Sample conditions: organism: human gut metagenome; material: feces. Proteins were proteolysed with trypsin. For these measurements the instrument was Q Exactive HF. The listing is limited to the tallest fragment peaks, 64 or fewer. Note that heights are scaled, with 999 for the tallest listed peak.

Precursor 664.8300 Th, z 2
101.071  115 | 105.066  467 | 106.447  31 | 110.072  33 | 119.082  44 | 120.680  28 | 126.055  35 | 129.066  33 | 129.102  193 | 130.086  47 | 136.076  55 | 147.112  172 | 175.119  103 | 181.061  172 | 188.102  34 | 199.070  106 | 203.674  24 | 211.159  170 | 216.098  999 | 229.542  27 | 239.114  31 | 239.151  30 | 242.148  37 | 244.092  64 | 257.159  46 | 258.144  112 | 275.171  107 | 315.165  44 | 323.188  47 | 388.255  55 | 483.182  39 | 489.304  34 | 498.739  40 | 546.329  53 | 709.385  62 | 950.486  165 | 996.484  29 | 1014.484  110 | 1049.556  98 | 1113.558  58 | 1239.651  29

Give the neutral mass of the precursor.
That works out to 1327.645 Da: (m/z − 1.00728) × 2.

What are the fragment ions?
{"101.071": "imm(Q)", "129.102": "y1-H2O", "130.086": "y1-NH3", "136.076": "imm(Y)", "147.112": "y1", "188.102": "a2", "199.070": "b2-NH3", "216.098": "b2", "242.148": "internal LQ", "257.159": "y2-H2O", "258.144": "y2-NH3", "275.171": "y2", "315.165": "b3", "388.255": "y3", "489.304": "y4", "498.739": "y9-H2O 2+", "546.329": "y5", "709.385": "y6", "950.486": "y9-CH4SO", "996.484": "y9-H2O", "1014.484": "y9", "1049.556": "y10-CH4SO", "1113.558": "y10"}

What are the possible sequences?
SQVGTM[Oxidation]YGTLQK (confident)